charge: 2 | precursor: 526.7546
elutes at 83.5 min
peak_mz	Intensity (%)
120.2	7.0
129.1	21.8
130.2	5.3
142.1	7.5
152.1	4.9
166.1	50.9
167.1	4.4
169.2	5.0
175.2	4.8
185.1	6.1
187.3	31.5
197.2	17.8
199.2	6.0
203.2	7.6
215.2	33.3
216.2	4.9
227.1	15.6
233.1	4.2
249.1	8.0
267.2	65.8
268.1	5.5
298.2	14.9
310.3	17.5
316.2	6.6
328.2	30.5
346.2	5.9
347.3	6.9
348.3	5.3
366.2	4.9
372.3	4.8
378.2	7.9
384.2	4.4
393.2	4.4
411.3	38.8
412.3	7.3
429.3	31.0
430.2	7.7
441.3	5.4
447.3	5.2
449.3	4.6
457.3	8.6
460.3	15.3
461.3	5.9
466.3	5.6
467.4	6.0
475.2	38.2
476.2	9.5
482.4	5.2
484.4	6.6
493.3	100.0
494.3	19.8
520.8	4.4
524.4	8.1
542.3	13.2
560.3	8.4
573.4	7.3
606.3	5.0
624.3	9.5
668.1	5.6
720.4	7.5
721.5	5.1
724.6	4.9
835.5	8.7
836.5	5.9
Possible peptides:
#1 LTLTMPETM(ox) [0.99]
Molecular formula: C44H77N9O16S2; Calculated mass: 1051.4930 Da; Share of listed intensity explained: 60%; Bonds covered: 6 of 8; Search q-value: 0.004; Precursor neutral mass: 1051.495 Da; Order not fixed by the main ion series: L1-T2, P6-E7
Ions assigned:
y1: 166.1
y2: 267.2
y4: 493.3
y5: 624.3
b2: 215.2
b3: 328.2
b4: 429.3
b5: 560.3
y2-H2O: 249.1
y3-H2O: 378.2
y5-H2O: 606.3
b2-H2O: 197.2
b3-H2O: 310.3
b4-H2O: 411.3
b5-H2O: 542.3
a2: 187.3
b4-H2O M+1: 412.3
b4 M+1: 430.2
y4 M+1: 494.3

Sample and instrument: enzyme=trypsin. How were the spectra acquired? On Orbitrap Fusion, using HCD. Fragment masses are of low resolution, good to about 0.5 m/z.